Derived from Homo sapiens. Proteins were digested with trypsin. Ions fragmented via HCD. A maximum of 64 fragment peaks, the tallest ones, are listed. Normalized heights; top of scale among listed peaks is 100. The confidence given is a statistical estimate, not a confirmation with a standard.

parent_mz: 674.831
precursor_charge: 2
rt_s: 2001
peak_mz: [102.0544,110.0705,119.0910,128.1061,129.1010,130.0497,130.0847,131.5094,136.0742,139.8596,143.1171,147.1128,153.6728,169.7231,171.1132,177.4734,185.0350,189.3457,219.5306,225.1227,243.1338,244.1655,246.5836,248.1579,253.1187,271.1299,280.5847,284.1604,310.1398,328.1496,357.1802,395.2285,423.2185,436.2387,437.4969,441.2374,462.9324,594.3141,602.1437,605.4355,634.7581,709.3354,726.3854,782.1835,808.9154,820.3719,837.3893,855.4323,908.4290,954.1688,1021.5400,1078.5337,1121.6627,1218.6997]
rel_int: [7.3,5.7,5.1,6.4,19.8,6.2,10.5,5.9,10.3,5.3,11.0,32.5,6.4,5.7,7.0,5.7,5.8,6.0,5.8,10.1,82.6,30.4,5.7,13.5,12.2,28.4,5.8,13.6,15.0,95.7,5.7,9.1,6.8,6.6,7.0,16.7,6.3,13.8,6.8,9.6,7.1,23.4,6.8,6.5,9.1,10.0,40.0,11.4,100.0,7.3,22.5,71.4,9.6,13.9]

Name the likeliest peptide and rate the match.
(ac)-DLGLAQDSATSTK
Certainty: 0.99
Alternative assignments: none

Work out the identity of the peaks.
129.1010 (y(1)-H2O); 130.0497 (a(1)); 130.0847 (y(1)-NH3); 143.1171 (internal-LG-CO); 147.1128 (y(1)); 171.1132 (internal-LG); 243.1338 (a(2)); 248.1579 (y(2)); 253.1187 (b(2)-H2O); 271.1299 (b(2)); 310.1398 (b(3)-H2O); 328.1496 (b(3)); 423.2185 (b(4)-H2O); 436.2387 (y(4)); 441.2374 (b(4)); 594.3141 (y(6)); 709.3354 (y(7)); 820.3719 (y(8)-NH3); 837.3893 (y(8)); 908.4290 (y(9)); 1078.5337 (y(11))

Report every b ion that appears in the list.
b2, b3 and b4.

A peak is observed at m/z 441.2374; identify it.
Ion b(4) is the peak at m/z 441.2374: the first 4 residues (DLGL), charge 1+.

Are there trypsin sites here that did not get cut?
Missed sites: 0.

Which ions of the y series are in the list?
y1, y2, y4, y6, y7, y8, y9 and y11.